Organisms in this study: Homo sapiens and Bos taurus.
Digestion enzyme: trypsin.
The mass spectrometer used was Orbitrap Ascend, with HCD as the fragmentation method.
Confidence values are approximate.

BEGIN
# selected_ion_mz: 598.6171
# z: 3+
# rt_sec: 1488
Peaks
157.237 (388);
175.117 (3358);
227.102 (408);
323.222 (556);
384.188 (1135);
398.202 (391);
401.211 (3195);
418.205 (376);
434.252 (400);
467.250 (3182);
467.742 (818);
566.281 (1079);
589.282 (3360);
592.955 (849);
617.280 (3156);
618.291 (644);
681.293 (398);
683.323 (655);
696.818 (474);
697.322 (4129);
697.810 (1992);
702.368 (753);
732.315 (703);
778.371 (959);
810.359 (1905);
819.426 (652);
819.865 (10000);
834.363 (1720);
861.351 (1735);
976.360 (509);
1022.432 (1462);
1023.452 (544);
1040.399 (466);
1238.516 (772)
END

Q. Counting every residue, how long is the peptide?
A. Number of residues: 12.

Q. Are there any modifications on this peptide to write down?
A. Affirmative: a TMTpro tag on the N-terminus.

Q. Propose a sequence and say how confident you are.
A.
1. [TMTpro]-EREVDEDSEPER, 0.99

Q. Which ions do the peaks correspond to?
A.
- b9^2+, 697.32
- b7^2+, 589.28
- y1, 175.12
- y3, 401.21
- b5^2+, 467.25
- y5, 617.28
- b11^2+, 810.36
- y7, 861.35
- y3-17, 384.19
- p-17^3+, 592.96
- b3-17, 702.37
- y6, 732.32
- y8, 976.36
- EP internal, 227.10
- b1, 434.25

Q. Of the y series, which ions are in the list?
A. y1, y3, y5, y6, y7 and y8.